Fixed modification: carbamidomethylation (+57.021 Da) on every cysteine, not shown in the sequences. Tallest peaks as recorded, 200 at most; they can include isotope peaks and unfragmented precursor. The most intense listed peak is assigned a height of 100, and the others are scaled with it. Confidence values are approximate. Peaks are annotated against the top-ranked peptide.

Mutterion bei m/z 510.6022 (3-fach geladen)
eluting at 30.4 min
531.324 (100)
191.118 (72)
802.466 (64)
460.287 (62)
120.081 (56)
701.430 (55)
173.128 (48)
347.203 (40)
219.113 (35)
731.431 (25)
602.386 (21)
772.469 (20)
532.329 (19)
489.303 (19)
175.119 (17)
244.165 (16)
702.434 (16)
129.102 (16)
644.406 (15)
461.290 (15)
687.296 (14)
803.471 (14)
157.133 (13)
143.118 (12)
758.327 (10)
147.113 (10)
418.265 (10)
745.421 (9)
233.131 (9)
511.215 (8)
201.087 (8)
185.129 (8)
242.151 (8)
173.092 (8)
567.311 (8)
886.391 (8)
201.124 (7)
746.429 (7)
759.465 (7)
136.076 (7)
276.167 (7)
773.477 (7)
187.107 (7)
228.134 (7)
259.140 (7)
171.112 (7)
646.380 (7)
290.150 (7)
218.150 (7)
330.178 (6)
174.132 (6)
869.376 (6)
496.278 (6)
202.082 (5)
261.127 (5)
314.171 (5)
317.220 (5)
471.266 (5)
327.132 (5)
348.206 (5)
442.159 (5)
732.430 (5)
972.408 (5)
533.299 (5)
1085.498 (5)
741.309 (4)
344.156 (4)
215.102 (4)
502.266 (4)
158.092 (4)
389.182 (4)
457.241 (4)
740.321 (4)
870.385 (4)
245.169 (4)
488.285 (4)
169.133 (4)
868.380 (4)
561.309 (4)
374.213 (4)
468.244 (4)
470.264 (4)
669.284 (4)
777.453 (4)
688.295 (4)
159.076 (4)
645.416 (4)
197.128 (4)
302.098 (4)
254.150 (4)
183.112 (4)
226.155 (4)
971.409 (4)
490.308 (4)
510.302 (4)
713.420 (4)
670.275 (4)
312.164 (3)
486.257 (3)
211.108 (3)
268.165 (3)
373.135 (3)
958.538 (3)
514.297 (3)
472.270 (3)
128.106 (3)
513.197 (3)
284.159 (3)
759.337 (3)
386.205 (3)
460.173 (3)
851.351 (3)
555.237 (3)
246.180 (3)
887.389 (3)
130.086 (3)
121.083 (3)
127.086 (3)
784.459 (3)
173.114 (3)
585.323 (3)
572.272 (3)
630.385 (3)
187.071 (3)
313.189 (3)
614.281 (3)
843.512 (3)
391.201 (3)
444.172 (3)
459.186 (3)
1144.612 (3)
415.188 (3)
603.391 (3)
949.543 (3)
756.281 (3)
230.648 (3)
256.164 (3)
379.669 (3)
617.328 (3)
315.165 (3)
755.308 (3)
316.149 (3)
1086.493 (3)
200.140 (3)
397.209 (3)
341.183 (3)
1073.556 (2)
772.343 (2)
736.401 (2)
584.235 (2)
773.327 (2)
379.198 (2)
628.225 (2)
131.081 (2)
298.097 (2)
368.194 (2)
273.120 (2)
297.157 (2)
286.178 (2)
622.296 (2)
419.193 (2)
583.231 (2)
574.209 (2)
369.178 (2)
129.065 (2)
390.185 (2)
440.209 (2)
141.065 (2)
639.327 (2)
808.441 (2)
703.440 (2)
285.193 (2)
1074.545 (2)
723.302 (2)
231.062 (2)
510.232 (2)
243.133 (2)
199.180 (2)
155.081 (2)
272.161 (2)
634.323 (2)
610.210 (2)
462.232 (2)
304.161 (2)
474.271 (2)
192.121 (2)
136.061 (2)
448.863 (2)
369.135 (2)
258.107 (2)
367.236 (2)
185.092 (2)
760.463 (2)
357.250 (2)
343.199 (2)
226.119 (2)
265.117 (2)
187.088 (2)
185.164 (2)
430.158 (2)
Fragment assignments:
y1	175.119
y2	276.167
y3	347.203
y4	460.287
y4++	230.648
y5	531.324
y6	644.406
y7	701.430
y8	772.469
y9	843.512
y10	958.538
y11	1073.556
b2	228.134
b3	315.165
b4	386.205
b5	457.241
b6	572.272
b7	687.296
b8	758.327
b10	886.391
y1-NH3	158.092
y2-NH3	259.140
y3-NH3	330.178
y5-NH3	514.297
b2-NH3	211.108
b3-H2O	297.157
b4-H2O	368.194
b4-NH3	369.178
b5-NH3	440.209
b6-NH3	555.237
b7-H2O	669.284
b7-NH3	670.275
b8-H2O	740.321
b8-NH3	741.309
b10-H2O	868.380
b10-NH3	869.376
a2	200.140
int. AGL	242.151
int. AIA	256.164
int. AAD	258.107
int. IAT-H2O	268.165
int. NSA	273.120
int. IAT	286.178
int. ADD	302.098
int. AAGL	313.189
int. NSAA	344.156
int. AADD	373.135
y3 M+1	348.206
y4 M+1	461.290
y5 M+1	532.329
b7 M+1	688.295
y7 M+1	702.434
y7 M+2	703.440
b8 M+1	759.337
y8 M+1	773.477
b10-NH3 M+1	870.385
b10 M+1	887.389
Proposed peptides:
* INSAADDAAGLAIATR [99%]
Matched intensity: 39%
Cleavages seen: 14 of 15
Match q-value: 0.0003
Precursor neutral mass: 1528.785 Da

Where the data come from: Proteolytic enzyme: trypsin. Acquired on Q Exactive HF with HCD.